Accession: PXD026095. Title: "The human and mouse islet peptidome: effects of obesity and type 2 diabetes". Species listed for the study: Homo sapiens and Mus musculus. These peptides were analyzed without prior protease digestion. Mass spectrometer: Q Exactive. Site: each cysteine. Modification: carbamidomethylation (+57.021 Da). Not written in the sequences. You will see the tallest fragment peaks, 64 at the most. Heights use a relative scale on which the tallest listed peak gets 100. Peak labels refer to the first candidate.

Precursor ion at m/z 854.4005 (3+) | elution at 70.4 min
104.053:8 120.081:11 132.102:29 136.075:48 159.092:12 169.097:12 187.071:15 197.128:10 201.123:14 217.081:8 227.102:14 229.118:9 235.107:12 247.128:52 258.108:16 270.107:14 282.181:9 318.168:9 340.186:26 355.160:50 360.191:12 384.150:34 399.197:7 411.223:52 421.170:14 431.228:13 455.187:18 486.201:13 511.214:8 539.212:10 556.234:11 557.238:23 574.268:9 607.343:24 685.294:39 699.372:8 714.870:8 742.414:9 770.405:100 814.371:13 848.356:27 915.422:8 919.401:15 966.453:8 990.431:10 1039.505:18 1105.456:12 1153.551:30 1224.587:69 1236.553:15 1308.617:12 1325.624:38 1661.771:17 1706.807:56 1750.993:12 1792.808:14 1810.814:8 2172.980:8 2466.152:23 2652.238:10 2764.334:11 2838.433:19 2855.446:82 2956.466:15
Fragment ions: 132.102 y1; 247.128 y2; 318.168 y3; 1236.553 y11; 169.097 b2; 282.181 b3; 411.223 b4; 607.343 b6; 770.405 b7; 1039.505 b10; 1153.551 b11; 1224.587 b12; 1325.624 b13; 1810.814 b17; 2172.980 b20; 229.118 y2-H2O; 1308.617 b13-NH3; 1661.771 b16-H2O; 1792.808 b17-H2O; 742.414 a7; 187.071 int AD; 197.128 int PV; 227.102 int EP; 235.107 int YA; 258.108 int EQ; 270.107 int PGD; 340.186 int PLE; 355.160 int PEQ; 360.191 int PVY; 384.150 int PGDN; 421.170 int YAAD; 455.187 int PGDNA; 486.201 int PEQM; 556.234 int PGDNAT; 557.238 int PEQMA; 685.294 int PEQMAQ; 699.372 int PLEPVY; 104.053 immonium M; 136.075 immonium Y
Peptide call: APLEPVYPGDNATPEQMAQYAADL (confidence 0.99)
Modified residues: none | Formula: C113H169N27O39S | Monoisotopic mass: 2560.1792 Da | Error: +0.2 ppm | Bond coverage: 14 of 23 | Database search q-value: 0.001 | Neutral mass: 2560.180 Da | Order not fixed by the main ion series: A1-P2, P5-V6, P8-D10, P14-M17, A18-Y20